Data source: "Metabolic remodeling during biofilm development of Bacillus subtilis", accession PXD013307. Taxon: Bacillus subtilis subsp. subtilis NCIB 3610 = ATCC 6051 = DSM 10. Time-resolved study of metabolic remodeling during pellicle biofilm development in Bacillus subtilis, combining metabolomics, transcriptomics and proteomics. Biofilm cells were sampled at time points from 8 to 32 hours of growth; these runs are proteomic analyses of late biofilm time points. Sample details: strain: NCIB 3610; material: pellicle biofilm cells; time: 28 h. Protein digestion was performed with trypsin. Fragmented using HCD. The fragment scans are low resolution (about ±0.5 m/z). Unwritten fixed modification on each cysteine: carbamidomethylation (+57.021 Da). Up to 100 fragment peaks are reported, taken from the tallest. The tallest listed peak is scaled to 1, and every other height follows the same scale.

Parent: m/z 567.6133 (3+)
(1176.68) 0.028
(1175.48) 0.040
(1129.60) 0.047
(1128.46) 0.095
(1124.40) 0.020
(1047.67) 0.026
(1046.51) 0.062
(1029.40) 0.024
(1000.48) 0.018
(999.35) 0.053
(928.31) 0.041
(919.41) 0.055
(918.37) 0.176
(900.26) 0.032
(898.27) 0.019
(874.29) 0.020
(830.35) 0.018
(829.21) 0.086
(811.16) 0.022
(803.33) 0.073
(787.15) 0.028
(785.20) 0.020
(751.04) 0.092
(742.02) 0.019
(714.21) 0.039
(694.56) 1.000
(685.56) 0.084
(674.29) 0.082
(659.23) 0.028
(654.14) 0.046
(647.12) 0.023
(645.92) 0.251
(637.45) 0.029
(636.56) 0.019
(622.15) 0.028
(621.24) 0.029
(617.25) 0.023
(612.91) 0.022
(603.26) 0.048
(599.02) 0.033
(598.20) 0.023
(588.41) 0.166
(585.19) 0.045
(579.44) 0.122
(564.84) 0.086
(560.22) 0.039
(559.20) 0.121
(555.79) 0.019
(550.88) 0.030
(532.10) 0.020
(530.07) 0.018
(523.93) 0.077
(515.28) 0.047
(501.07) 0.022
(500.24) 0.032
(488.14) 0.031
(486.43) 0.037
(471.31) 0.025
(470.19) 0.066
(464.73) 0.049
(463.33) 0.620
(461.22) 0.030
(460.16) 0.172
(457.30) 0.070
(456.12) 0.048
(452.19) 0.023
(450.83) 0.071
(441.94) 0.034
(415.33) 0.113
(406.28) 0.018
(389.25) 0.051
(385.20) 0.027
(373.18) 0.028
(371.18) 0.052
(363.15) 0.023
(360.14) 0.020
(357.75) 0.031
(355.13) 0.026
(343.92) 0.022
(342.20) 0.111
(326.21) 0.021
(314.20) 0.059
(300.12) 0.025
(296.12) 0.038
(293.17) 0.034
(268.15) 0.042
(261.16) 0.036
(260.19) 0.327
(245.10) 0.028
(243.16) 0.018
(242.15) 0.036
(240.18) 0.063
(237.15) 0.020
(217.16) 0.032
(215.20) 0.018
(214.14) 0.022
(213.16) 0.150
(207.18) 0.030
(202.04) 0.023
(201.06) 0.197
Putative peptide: EALPDEKDEDVAEIK (confidence 99%)
Modifications: none
Molecular formula: C72H117N17O30
Explained intensity: 59%
Backbone bonds with an ion: 12 of 14
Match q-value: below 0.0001
Protein match: Teichuronic acid biosynthesis protein TuaF (tuaF, O32269)
Location: 77-91
Organism: Bacillus subtilis
Interpreted peaks:
m/z 201.06: b_2
m/z 242.15: y_2-H2O
m/z 260.19: y_2
m/z 296.12: b_3-H2O
m/z 314.20: b_3
m/z 371.18: y_3-H2O
m/z 389.25: y_3
m/z 460.16: y_4
m/z 461.22: y_4 M+1
m/z 463.33: y_12+++
m/z 559.20: y_5
m/z 560.22: y_5 M+1
m/z 579.44: y_10-H2O++
m/z 588.41: y_10++
m/z 621.24: b_11++
m/z 645.92: y_11++
m/z 674.29: y_6
m/z 694.56: y_12++
m/z 751.04: y_13++
m/z 803.33: y_7
m/z 898.27: b_8
m/z 918.37: y_8
m/z 919.41: y_8 M+1
m/z 1046.51: y_9
m/z 1047.67: y_9 M+1
m/z 1124.40: b_10-H2O
m/z 1175.48: y_10
m/z 1176.68: y_10 M+1